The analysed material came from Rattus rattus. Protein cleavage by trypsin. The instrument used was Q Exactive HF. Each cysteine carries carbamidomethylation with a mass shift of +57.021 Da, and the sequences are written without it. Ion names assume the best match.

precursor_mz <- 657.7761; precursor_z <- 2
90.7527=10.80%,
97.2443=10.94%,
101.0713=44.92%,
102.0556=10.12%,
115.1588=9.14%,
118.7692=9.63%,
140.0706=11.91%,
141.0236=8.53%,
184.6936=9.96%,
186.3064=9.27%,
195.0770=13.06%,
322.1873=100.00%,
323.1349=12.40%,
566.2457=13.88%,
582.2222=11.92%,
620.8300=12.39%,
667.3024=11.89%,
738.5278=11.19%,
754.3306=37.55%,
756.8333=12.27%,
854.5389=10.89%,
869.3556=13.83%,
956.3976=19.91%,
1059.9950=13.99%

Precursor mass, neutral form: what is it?
Using (m/z − 1.00728) × 2, the mass is 1313.538 Da.

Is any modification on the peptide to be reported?
No, none.

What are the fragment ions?
y2 at 322.1873, y4 at 566.2457, y5 at 667.3024, y6 at 754.3306, y7 at 869.3556, y8 at 956.3976, a1 at 102.0556, immonium Q at 101.0713

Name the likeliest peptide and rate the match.
ETQSDSTEDFR (prob. 0.99)

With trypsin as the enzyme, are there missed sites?
There are none.

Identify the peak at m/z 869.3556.
The ion observed at m/z 869.3556 is y7. It represents the last 7 residues (DSTEDFR), charge 1+.

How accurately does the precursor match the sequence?
The calculated m/z equals 657.7759; accordingly, the error equals +0.4 ppm.